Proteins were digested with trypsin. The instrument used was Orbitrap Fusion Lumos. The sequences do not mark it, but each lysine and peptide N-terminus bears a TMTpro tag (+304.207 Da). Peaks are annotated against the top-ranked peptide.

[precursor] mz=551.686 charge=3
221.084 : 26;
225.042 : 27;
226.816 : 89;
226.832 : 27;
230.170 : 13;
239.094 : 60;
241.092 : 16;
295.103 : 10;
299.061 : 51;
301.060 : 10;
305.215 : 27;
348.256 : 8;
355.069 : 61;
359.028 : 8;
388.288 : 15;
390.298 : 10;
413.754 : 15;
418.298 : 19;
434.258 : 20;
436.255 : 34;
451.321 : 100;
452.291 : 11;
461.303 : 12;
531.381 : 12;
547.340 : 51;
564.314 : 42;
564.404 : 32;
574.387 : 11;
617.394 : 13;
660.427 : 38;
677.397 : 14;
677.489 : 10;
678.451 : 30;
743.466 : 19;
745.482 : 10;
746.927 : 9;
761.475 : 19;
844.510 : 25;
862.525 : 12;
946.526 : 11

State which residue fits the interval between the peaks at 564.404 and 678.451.
Subtraction gives 114.047, which matches the residue mass of asparagine (N) (114.043).

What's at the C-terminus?
Lysine, symbol K.

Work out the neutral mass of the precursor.
In daltons, 1652.036, from (m/z − 1.00728) × 3.

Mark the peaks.
- 451.321: y1
- 564.404: y2
- 678.451: y3
- 434.258: b1
- 547.340: b2
- 660.427: b3
- 761.475: b4
- 862.525: b5
- 743.466: b4-H2O
- 844.510: b5-H2O
- 305.215: intact tag

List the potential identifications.
ELLTTLNLK
Estimated probability: 99%

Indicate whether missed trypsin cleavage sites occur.
No missed sites.